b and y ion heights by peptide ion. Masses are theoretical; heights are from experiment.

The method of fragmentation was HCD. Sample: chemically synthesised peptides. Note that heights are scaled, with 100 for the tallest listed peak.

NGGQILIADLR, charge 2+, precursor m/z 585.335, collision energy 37
288.203/100(y2) 700.435/57(y6) 587.351/32(y5) 813.519/31(y7) 172.072/25(b2)
357.152/19(b4) 229.093/18(b3) 474.267/16(y4) 175.119/14(y1) 403.230/6(y3)
941.578/5(y8) 998.599/5(y9) 470.236/4(b5) 1055.621/2(y10)

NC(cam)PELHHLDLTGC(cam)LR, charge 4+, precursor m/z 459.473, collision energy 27
505.255/100(y4) 558.748/47(b9(2+)) 275.081/29(b2) 606.303/27(y5) 288.203/20(y2)
448.234/20(y3) 615.290/16(b10(2+)) 520.937/15(y13(3+)) 175.119/12(y1) 303.655/8(y5(2+))
574.280/6(y14(3+)) 719.387/6(y6) 224.620/5(y3(2+)) 253.131/3(y4(2+)) 611.311/3(y10(2+))
732.375/3(y12(2+)) 834.414/3(y7)

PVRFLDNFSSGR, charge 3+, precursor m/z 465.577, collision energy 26
406.204/100(y4) 842.452/46(b7) 319.172/36(y3) 553.273/26(y5) 728.409/24(b6)
364.708/23(b6(2+)) 421.730/22(b7(2+)) 649.336/17(y11(2+)) 599.802/12(y10(2+)) 667.316/12(y6)
232.140/6(y2) 277.140/6(y5(2+)) 613.382/5(b5) 782.343/5(y7) 197.128/4(b2)
175.119/3(y1) 203.606/3(y4(2+)) 307.195/3(b5(2+)) 353.230/3(b3) 495.264/3(b8(2+))
500.298/3(b4) 989.520/3(b8) 448.217/1(y8(2+)) 582.296/1(b10(2+))

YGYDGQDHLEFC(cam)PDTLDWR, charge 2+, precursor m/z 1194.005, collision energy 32
361.198/100(y2) 690.357/26(y5) 902.437/24(y7) 1338.578/22(y10) 1062.467/20(y8)
1209.536/17(y9) 936.348/15(b8) 1049.432/14(b9) 1178.475/13(b10) 1451.662/13(y11)
944.918/11(y15(2+)) 175.119/9(y1) 476.225/6(y3) 1325.543/6(b11) 1485.574/6(b12)
1588.721/6(y12) 499.182/4(b4) 805.384/4(y6) 1002.431/4(y16(2+)) 794.864/3(y12(2+))
799.289/3(b7) 1083.963/3(y17(2+)) 1112.474/3(y18(2+)) 1697.654/3(b14) 1703.748/3(y13)
221.092/2(b2) 589.309/2(y4)

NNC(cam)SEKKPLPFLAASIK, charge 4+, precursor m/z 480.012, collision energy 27
489.303/100(y5) 658.327/42(b11(2+)) 418.266/36(y4) 602.387/34(y6) 347.229/16(y3)
147.113/15(y1) 601.666/13(y16(3+)) 423.758/10(y8(2+)) 480.300/10(y9(2+)) 563.652/10(y15(3+))
749.456/10(y7) 714.869/9(b12(2+)) 229.093/7(b2) 301.697/7(y6(2+)) 389.124/7(b3)
846.508/7(y8) 245.155/6(y5(2+)) 260.197/5(y2) 439.220/5(b11(3+)) 536.266/5(b9(2+))
390.197/4(b10(3+)) 476.915/3(b12(3+)) 584.793/3(b10(2+)) 733.293/2(b6) 750.387/1(b13(2+))

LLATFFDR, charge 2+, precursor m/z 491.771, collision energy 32
756.367/100(y6) 227.175/28(b2) 685.330/27(y5) 584.283/15(y4) 869.452/15(y7)
175.119/14(y1) 437.214/8(y3) 298.213/3(b3) 290.146/2(y2)